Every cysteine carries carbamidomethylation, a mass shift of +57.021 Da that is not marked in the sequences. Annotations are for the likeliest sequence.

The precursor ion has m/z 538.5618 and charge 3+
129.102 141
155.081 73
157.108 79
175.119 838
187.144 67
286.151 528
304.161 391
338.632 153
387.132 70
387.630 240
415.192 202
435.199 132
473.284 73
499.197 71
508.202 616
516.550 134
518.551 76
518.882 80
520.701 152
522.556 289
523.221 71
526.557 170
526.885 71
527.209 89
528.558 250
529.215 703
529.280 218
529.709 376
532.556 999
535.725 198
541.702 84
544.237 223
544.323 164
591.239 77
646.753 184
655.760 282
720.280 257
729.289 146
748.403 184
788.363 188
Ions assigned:
  175.119 y1
  304.161 y2
  535.725 y10++
  729.289 y13++
  286.151 b2
  415.192 b3
  544.237 b4
  541.702 b10++
  591.239 b11++
  655.760 b12++
  720.280 b13++
  157.108 y1-H2O
  527.209 b4-NH3
  646.753 b12-H2O++
  532.556 p-H2O+++
Call: REEESAAAAEVEER + a calcium ion in place of two protons (+37.947 Da) (site open) 0.90

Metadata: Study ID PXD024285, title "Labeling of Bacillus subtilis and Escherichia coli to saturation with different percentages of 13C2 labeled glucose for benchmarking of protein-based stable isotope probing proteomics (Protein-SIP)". Species in the dataset: Escherichia coli and Bacillus subtilis subsp. subtilis 6051-HGW. Sample details: strain: K12; material: cells; medium: M9 minimal medium with glucose; treatment: glucose-2-13C labeling; dose: 0% 13C2 glucose (natural abundance). The protein sample was treated with trypsin for digestion. Instrument: Q Exactive Plus (fragmentation by HCD).